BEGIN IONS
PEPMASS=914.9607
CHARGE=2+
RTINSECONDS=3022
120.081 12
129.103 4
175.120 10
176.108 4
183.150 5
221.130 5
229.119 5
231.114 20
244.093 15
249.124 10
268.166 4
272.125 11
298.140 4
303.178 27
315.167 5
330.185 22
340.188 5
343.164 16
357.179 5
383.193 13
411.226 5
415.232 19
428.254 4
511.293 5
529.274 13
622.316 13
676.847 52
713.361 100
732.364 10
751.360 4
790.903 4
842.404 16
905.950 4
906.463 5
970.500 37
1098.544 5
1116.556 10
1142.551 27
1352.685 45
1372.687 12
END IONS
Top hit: FTVEPLGDKEPSPEQR [0.99]
Molecular formula: C80H125N21O28; Monoisotopic mass: 1827.9003 Da; Mass error: +3.6 ppm; Bonds covered: 9 of 15; Measured neutral mass: 1827.907 Da; Residues the ladder does not order: F1-T2, V3-E4, P5-L6, G7-D8, P11-S12, P13-E14
Peak identities: 120.081 -> Imm-F, 175.120 -> y1, 221.130 -> a2, 229.119 -> int. VE, 231.114 -> b2-H2O, 249.124 -> b2, 268.166 -> int. PLG, 303.178 -> y2, 330.185 -> b3-H2O, 340.188 -> int. EPL, 383.193 -> int. PLGD, 511.293 -> int. PLGDK, 529.274 -> y4, 676.847 -> y12²⁺, 713.361 -> y6, 732.364 -> y13-H2O²⁺, 790.903 -> y14²⁺, 842.404 -> y7, 905.950 -> p-H2O²⁺, 970.500 -> y8, 1098.544 -> b10-H2O, 1116.556 -> b10, 1142.551 -> y10, 1352.685 -> y12

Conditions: Sampled organism(s): Homo sapiens. Fragmentation was carried out by HCD.